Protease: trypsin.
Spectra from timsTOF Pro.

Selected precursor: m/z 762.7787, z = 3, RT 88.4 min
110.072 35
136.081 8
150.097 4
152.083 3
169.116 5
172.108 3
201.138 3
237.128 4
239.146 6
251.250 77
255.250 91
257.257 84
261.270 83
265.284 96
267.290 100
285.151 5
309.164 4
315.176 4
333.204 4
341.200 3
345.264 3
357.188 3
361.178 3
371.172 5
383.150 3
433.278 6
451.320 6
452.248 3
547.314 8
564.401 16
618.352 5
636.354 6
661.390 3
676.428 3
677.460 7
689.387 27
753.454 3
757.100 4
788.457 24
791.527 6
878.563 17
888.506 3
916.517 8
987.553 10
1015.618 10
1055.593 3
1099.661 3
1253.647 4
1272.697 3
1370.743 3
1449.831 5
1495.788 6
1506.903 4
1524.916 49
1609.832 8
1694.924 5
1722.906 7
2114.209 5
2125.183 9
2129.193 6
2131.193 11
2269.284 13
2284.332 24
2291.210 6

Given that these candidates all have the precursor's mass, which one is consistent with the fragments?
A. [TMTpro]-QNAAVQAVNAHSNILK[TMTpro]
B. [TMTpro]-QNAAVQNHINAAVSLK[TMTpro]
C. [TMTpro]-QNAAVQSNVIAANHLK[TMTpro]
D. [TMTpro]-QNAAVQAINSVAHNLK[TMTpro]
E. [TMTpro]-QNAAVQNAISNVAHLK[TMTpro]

[TMTpro]-QNAAVQAVNAHSNILK[TMTpro], listed as A. b and y ions matched to peaks: 14 for A, 9 for B, 9 for C, 10 for D and 9 for E.

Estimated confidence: 99%
Annotation:
- y1+, 451.320
- y2+, 564.401
- y4+, 791.527
- y5+, 878.563
- y6+, 1015.618
- b2+, 547.314
- b3+, 618.352
- b4+, 689.387
- b5+, 788.457
- b6+, 916.517
- b7+, 987.553
- b12+, 1495.788
- b13+, 1609.832
- b14+, 1722.906
- a4+, 661.390
- a14+, 1694.924
- precursor-NH3+++, 757.100
- Imm-H, 110.072